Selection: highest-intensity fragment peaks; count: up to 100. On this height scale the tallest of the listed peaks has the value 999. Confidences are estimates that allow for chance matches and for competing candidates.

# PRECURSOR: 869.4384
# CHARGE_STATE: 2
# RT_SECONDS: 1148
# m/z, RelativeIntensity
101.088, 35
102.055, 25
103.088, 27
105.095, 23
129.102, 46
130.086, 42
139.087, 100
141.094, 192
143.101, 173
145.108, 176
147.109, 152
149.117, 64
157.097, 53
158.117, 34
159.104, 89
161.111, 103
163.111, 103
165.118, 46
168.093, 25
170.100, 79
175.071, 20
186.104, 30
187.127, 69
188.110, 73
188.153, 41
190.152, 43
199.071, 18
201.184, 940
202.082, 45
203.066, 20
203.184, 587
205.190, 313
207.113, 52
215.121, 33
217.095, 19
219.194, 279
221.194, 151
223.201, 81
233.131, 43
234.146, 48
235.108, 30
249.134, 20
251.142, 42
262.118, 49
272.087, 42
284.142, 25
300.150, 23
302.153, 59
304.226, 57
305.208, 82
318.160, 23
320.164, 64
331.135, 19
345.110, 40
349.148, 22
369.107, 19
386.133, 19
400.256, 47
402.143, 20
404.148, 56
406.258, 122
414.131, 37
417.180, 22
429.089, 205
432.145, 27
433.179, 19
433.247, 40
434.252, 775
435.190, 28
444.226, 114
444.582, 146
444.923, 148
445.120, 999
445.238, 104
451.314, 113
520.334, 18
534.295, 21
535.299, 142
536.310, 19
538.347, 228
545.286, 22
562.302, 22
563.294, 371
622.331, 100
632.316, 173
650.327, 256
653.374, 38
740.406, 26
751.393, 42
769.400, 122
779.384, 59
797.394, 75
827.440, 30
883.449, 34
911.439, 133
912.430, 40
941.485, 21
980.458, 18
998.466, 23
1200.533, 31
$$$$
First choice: [iTRAQ8plex]-EESFNSSDSK[iTRAQ8plex]
Match confidence: secure
Precursor error: -3.2 ppm
Share of listed intensity explained: 31%
Neutral mass: 1736.862 Da
Residues whose order the peaks leave open: none
Assigned peaks: 102.055 [imm(E)], 305.208 [tag ion], 331.135 [int(SFN-18)], 349.148 [int(SFN)], 406.258 [a(1)], 434.252 [b(1)], 451.314 [y(1)], 520.334 [y(2)-18], 535.299 [a(2)], 536.310 [a(2) M+1], 538.347 [y(2)], 545.286 [b(2)-18], 563.294 [b(2)], 622.331 [a(3)], 632.316 [b(3)-18], 650.327 [b(3)], 653.374 [y(3)], 740.406 [y(4)], 769.400 [a(4)], 779.384 [b(4)-18], 797.394 [b(4)], 827.440 [y(5)], 883.449 [a(5)], 911.439 [b(5)], 912.430 [b(5) M+1], 941.485 [y(6)], 980.458 [b(6)-18], 998.466 [b(6)], 1200.533 [b(8)]

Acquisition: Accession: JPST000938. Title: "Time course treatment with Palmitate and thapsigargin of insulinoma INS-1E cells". Derived from Rattus rattus. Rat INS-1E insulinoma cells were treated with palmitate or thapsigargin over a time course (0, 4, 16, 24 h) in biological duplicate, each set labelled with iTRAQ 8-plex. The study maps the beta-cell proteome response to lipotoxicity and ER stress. The sample: material: INS-1E insulinoma cells; strain: INS-1E. Digestion of the proteins employed trypsin. The measurements used LTQ Orbitrap Velos as the mass spectrometer and HCD for fragmentation.